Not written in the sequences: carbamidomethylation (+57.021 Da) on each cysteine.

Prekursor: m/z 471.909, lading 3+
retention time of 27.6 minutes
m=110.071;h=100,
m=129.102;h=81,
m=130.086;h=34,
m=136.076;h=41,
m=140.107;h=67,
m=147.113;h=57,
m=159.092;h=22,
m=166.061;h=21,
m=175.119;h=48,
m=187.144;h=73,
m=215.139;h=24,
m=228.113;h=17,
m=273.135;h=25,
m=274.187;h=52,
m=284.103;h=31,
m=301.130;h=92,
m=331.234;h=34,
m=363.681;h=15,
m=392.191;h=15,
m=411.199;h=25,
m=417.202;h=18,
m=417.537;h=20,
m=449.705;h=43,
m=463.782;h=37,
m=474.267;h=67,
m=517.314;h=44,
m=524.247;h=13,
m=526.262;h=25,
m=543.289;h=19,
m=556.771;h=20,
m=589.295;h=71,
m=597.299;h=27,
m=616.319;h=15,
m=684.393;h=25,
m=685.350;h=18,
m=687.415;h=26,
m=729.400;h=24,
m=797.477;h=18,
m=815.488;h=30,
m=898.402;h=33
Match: KPNEGADGQWK(prop)K
Confidence: low, 40%
Lower-ranked matches: none
Assignments: 147.113 [y1 +K] | 331.234 [y2 +K(prop)] | 517.314 [y3 +W] | 526.262 [b5] | 597.299 [b6 +A] | 129.102 [y1-H2O] | 130.086 [y1-NH3] | 159.092 [Imm-W]

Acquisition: Organisms in this study: Escherichia coli and Homo sapiens. Experimental condition: strain: A549; material: cells; treatment: 4% formaldehyde fixation; dose: 1 mM labeling reagent; time: 30 min labeling; medium: Ham's F-12K with 10% FBS. Protease for the digest: trypsin. Instrument = Orbitrap Eclipse; fragmentation = HCD.